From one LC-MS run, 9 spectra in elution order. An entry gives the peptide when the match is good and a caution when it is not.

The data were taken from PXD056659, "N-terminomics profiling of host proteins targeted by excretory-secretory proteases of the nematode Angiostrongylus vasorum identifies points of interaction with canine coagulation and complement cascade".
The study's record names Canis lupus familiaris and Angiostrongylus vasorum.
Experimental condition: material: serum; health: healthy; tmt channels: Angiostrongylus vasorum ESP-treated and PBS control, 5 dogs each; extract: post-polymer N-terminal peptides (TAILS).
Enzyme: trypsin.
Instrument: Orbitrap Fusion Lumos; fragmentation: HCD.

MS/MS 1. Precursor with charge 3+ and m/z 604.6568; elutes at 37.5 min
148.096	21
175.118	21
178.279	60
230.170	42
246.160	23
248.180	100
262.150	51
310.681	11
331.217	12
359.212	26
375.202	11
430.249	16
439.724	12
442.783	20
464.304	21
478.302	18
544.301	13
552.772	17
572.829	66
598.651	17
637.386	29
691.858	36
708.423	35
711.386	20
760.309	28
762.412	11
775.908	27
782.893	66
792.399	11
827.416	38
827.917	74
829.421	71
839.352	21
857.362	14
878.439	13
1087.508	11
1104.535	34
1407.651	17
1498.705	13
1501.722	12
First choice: (tmt)-EAPK(tmt)APEE(-h2o)EESR
Reliability: doubtful
Runners-up: (tmt)-EAPK(tmt)APE(-h2o)EEESR [doubtful]; (tmt)-EAPK(tmt)APEEE(-h2o)ESR [doubtful]
Assignments, assuming the first:
175.118,y1
230.170,cleaved tag
262.150,y2
331.217,a1
359.212,b1
430.249,b2
442.783,b4(2+)
478.302,b5(2+)
598.651,prec-18(3+)
691.858,y10(2+)
711.386,b9(2+)
760.309,y6
775.908,b10(2+)
839.352,y7-18
857.362,y7

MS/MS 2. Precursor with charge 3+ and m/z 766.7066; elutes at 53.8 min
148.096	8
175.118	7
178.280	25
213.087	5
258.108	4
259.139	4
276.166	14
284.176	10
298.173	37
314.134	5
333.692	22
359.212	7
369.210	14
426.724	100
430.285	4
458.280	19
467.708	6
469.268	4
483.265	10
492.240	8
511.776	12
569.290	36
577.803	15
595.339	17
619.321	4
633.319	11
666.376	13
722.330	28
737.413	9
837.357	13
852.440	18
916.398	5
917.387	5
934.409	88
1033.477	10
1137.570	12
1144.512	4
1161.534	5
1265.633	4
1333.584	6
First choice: (tmt)-EVHAADLGDQVPDTESETR
Reliability: confident
Modified residues: a TMT 6/10/11-plex tag on the N-terminus; Mass error: +0.2 ppm
Assignments:
175.118,y1
213.087,int. PD
258.108,int. AAD
259.139,y2-17
276.166,y2
298.173,b3(2+)
314.134,int. PDT
333.692,b4(2+)
359.212,b1
369.210,b5(2+)
426.724,b6(2+)
430.285,a2
458.280,b2
467.708,y8(2+)
483.265,b7(2+)
492.240,y4
511.776,b8(2+)
569.290,b9(2+)
595.339,b3
633.319,b10(2+)
666.376,b4
722.330,y6
737.413,b5
837.357,y7
852.440,b6
916.398,y8-18
917.387,y8-17
934.409,y8
1033.477,y9
1137.570,b9
1144.512,y10-17
1161.534,y10
1265.633,b10
1333.584,y12

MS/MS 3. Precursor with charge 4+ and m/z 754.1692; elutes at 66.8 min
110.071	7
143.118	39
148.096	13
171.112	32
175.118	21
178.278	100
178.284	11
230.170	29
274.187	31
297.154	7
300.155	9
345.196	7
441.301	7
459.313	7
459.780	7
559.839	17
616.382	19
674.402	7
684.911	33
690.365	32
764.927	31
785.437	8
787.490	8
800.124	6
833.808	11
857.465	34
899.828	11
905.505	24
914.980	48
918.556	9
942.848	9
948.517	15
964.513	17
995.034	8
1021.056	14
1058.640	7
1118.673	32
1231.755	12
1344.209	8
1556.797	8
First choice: GLESQTK(tmt)LVDGQC(cam)HISLSK(tmt)AEVR
Reliability: confident
Modified residues: a TMT 6/10/11-plex tag on K7, carbamidomethylation on C13 and a TMT 6/10/11-plex tag on K19; Mass error: +1.5 ppm
Assignments:
110.071,imm H
143.118,a2
171.112,b2
175.118,y1
230.170,cleaved tag
274.187,y2
300.155,b3
441.301,int. TK(tmt)-18
459.313,int. TK(tmt)
459.780,y6(2+)
559.839,y8(2+)
616.382,y9(2+)
674.402,int. SQTK(tmt)
684.911,y10(2+)
764.927,y11(2+)
800.124,y17(3+)
833.808,y18(3+)
857.465,y13(2+)
905.505,y20(3+)
914.980,y14(2+)
918.556,y6
948.517,y21(3+)
964.513,y15(2+)
1021.056,y16(2+)
1118.673,y8
1231.755,y9

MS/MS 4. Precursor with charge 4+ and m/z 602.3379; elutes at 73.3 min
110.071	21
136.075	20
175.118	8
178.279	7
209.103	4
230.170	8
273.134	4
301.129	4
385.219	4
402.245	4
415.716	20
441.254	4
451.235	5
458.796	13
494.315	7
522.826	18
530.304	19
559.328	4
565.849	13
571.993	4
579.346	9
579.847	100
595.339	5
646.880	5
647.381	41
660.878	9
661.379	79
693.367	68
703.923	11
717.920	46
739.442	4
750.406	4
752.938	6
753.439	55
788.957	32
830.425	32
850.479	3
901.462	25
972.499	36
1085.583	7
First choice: (tmt)-SIEK(tmt)AGNYLAAHYQNLR
Reliability: confident
Modified residues: a TMT 6/10/11-plex tag on the N-terminus and a TMT 6/10/11-plex tag on K4; Mass error: +0.2 ppm
Assignments:
110.071,imm H
136.075,imm Y
175.118,y1
209.103,int. AH
230.170,cleaved tag
273.134,int. HY-28
301.129,int. HY
385.219,y3-17
402.245,y3
415.716,y6(2+)
451.235,y7(2+)
458.796,b4(2+)
494.315,b5(2+)
522.826,b6(2+)
530.304,y4
559.328,b3
571.993,b12(3+)
579.847,b7(2+)
661.379,b8(2+)
693.367,y5
717.920,b9(2+)
753.439,b10(2+)
788.957,b11(2+)
830.425,y6
901.462,y7
972.499,y8
1085.583,y9

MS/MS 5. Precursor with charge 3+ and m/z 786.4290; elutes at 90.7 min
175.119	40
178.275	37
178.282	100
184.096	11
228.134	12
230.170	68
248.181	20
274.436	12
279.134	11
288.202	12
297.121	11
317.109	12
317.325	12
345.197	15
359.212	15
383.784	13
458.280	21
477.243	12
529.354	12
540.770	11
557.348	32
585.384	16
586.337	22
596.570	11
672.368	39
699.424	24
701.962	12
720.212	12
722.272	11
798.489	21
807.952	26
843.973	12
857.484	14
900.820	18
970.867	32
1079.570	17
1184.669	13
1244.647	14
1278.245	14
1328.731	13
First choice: (tmt)-EVQLVETEGDLVK(succ)PGGSLR as its M+2 isotope
Reliability: tentative
Assignments:
175.119,y1
230.170,cleaved tag
288.202,y2
359.212,b1
458.280,b2
586.337,b3
699.424,b4
798.489,b5

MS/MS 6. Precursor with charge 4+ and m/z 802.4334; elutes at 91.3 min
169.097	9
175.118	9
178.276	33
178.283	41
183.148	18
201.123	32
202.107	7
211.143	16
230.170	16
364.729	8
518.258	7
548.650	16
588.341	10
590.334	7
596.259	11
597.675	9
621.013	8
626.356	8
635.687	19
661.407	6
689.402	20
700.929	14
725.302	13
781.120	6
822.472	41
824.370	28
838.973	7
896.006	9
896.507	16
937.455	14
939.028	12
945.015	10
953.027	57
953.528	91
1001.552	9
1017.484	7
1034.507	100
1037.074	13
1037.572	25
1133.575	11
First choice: (tmt)-QAK(succ)ALSK(tmt)DQDFNPAVPLVENFC(cam)R as its M+1 isotope
Reliability: doubtful
Assignments:
175.118,y1
230.170,cleaved tag
596.259,y4
725.302,y5
824.370,y6
937.455,y7
1017.484,y8-17
1034.507,y8
1133.575,y9

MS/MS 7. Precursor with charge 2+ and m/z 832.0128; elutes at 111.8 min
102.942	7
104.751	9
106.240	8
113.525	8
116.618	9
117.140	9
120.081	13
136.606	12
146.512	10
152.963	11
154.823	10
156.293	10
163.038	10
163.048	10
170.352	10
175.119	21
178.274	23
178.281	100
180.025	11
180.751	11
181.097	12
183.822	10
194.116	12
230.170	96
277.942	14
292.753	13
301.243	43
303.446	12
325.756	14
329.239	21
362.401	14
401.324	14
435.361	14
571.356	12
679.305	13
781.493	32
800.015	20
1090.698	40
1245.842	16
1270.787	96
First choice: (tmt)-VPM(ox)PVLPLPVLSR
Reliability: leaning
Assignments:
175.119,y1
230.170,cleaved tag
301.243,a1
329.239,b1
571.356,y5
781.493,y7
800.015,prec-64(2+)
1090.698,y10
1270.787,b10-18

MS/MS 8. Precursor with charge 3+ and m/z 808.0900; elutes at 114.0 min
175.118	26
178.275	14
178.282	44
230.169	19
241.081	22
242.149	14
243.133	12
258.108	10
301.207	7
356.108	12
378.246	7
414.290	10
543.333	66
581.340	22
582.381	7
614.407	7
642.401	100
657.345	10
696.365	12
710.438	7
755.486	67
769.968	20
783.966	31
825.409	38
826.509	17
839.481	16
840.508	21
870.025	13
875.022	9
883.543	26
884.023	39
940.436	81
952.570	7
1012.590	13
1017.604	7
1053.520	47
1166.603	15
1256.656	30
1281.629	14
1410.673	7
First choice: (tmt)-ALEVLQEEDLIDEDD(-h2o)IPVR
Reliability: fairly confident
Modified residues: a TMT 6/10/11-plex tag on the N-terminus and dehydration on D15; Mass error: +0.2 ppm
Assignments:
175.118,y1
230.169,cleaved tag
242.149,int. LQ
243.133,int. LE
258.108,int. QE
301.207,b1
414.290,b2
543.333,b3
581.340,y5
614.407,a4
642.401,b4
696.365,y6
755.486,b5
825.409,y7
883.543,b6
940.436,y8
1012.590,b7
1053.520,y9
1166.603,y10
1256.656,b9
1281.629,y11
1410.673,y12

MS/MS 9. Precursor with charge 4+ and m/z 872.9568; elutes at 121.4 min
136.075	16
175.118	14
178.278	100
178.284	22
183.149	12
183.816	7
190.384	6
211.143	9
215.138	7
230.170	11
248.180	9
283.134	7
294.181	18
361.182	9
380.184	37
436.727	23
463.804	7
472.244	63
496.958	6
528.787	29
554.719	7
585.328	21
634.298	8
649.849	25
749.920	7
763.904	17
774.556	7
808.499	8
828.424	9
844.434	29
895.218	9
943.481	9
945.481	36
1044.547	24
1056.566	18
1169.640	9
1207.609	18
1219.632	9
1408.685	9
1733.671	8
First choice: (tmt)-YNHDIALLELDEPLTLNSYVTPIC(cam)IADR as its M+1 isotope
Reliability: confident
Modified residues: a TMT 6/10/11-plex tag on the N-terminus and carbamidomethylation on C24
Assignments:
136.075,imm Y
175.118,y1
183.149,int. PL-28
211.143,int. PL
215.138,int. LT
230.170,cleaved tag
361.182,y3
380.184,b4(2+)
436.727,b5(2+)
472.244,b6(2+)
528.787,b7(2+)
585.328,b8(2+)
634.298,y5
649.849,b9(2+)
763.904,b11(2+)
828.424,b12(2+)
844.434,y7
943.481,b6
945.481,y8
1044.547,y9
1056.566,b7
1169.640,b8
1207.609,y10
1408.685,y12